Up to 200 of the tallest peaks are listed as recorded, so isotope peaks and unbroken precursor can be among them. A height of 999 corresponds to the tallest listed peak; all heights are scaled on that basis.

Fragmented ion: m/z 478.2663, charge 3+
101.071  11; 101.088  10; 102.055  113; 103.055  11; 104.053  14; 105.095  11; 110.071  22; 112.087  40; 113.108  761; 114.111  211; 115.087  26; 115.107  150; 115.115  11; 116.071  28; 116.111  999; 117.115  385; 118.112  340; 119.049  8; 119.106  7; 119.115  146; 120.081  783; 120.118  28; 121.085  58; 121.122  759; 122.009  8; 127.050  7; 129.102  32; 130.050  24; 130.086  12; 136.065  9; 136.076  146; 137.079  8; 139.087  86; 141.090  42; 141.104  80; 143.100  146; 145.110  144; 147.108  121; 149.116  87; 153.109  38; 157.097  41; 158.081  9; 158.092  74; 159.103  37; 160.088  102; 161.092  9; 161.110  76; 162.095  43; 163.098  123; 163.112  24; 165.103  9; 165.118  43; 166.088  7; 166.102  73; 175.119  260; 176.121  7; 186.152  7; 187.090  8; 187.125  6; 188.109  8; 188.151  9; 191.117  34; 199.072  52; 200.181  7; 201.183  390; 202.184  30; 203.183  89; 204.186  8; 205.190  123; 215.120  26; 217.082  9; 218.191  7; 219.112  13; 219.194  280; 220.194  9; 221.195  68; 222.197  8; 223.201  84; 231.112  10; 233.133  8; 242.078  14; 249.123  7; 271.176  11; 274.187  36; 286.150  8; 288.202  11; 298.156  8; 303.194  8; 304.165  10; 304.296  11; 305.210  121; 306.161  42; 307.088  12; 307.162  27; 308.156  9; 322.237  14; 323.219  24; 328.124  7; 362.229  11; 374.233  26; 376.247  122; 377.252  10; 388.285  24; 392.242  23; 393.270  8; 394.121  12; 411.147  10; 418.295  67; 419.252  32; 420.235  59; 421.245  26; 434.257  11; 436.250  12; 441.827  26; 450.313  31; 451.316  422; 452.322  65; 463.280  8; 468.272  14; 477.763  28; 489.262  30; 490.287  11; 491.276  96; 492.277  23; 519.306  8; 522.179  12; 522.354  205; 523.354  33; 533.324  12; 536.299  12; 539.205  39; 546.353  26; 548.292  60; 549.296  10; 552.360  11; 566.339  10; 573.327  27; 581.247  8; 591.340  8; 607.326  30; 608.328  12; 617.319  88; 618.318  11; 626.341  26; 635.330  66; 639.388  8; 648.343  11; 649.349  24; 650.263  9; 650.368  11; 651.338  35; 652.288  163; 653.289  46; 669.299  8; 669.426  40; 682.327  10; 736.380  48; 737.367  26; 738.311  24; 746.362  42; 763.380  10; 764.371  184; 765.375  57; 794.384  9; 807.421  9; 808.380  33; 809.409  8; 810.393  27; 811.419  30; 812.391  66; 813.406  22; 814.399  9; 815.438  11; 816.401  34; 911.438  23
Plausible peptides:
1) [iTRAQ8plex]-ADGSEFAK[iTRAQ8plex], confident
Modified residues: an iTRAQ 8-plex tag on the N-terminus and an iTRAQ 8-plex tag on K8; Molecular formula: C49[13C]14H101N15[15N]2O20; Theoretical neutral mass: 1431.7819 Da; Error: -3.4 ppm; Explained intensity: 49%; Backbone bonds with an ion: 7 of 7; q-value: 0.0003; Source protein: 3-hydroxyisobutyryl-CoA hydrolase (A0A3Q1F8U6); Protein positions: 259-266; Protein's organism: Acanthochromis polyacanthus; Residues whose order the peaks leave open: none
Peak identities:
- tag reporter, 116.111
- tag reporter, 113.108
- tag reporter, 121.122
- y1, 451.316
- tag reporter, 117.115
- tag reporter, 118.112
- tag reporter, 114.111
- y2, 522.354
- b5, 764.371
- tag reporter, 115.107
- tag reporter, 119.115
- b1, 376.247
- tag ion, 305.210
- imm. E, 102.055
- b2, 491.276
- b4-H2O, 617.319
- b4, 635.330
- y1 iso1, 452.322
- b3, 548.292
- b5 iso1, 765.375
- a5, 736.380
- b5-H2O, 746.362
- y3, 669.426
- y2 iso1, 523.354
- tag reporter, 120.118
- b6, 911.438
- b2 iso1, 492.277
- tag reporter, 115.115
- b4-H2O iso1, 618.318
- b3 iso1, 549.296
- b1 iso1, 377.252
- a2, 463.280
- tag reporter, 119.106

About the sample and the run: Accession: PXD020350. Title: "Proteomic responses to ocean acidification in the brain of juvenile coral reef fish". Organism: Acanthochromis polyacanthus. Conditions of this sample: material: whole brain; time: juvenile, 5 weeks old; extract: protein, tryptic peptides, SCX fractionated; mixed channels: control and elevated CO2 (short-term, long-term, inter-generational) for sensitive and tolerant parental phenotypes. The protein sample was treated with trypsin for digestion. What were the spectra measured on? Q Exactive HF.